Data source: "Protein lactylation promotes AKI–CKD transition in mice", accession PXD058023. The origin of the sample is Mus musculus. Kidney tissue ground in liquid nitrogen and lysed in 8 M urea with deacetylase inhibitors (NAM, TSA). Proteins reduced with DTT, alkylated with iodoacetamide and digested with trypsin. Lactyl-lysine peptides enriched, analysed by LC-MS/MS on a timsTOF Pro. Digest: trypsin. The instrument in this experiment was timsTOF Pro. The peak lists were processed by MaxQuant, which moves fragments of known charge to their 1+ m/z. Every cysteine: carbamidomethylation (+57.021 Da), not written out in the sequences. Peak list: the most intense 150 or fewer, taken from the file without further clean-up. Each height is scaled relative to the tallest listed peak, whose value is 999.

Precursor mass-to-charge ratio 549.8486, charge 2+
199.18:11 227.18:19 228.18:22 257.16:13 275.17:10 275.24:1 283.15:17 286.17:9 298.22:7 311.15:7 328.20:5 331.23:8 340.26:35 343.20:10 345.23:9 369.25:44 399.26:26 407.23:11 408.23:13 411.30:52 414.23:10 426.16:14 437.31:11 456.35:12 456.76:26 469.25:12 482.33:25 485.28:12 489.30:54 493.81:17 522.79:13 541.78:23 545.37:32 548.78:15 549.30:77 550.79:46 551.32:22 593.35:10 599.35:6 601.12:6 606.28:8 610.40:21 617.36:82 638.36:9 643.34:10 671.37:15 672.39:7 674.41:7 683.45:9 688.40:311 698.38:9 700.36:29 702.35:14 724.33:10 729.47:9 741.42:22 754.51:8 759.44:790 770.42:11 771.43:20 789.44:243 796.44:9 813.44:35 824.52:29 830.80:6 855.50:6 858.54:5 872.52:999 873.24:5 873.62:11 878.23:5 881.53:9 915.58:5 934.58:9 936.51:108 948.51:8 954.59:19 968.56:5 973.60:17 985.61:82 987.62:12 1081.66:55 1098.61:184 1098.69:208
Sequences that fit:
#1 LLIAAQK[hydroxyisobutyryl]QK: 90%
Modified residues: hydroxyisobutyrylation on K7
Formula: C50H91N13O14
Monoisotopic mass: 1097.6808 Da
Precursor mass error: +1.6 ppm
Share of listed intensity explained: 67%
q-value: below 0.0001
Neutral mass: 1097.683 Da
Order taken from the database: Q8-K9
Annotated peaks:
m/z 199.18: a_2+
m/z 227.18: b_2+
m/z 257.16: y_2-H2O+
m/z 275.17: y_2+
m/z 340.26: b_3+
m/z 369.25: int. LIAA
m/z 411.30: b_4+
m/z 414.23: int. AQK[hydroxyisobutyryl]
m/z 482.33: b_5+
m/z 485.28: int. AAQK[hydroxyisobutyryl]
m/z 489.30: y_3+
m/z 599.35: y_4-H2O+
m/z 610.40: b_6+
m/z 617.36: y_4+
m/z 671.37: y_5-NH3+
m/z 688.40: y_5+
m/z 759.44: y_6+
m/z 824.52: b_7+
m/z 855.50: y_7-NH3+
m/z 872.52: y_7+
m/z 934.58: b_8-H2O+
m/z 985.61: y_8+
m/z 1098.69: parent+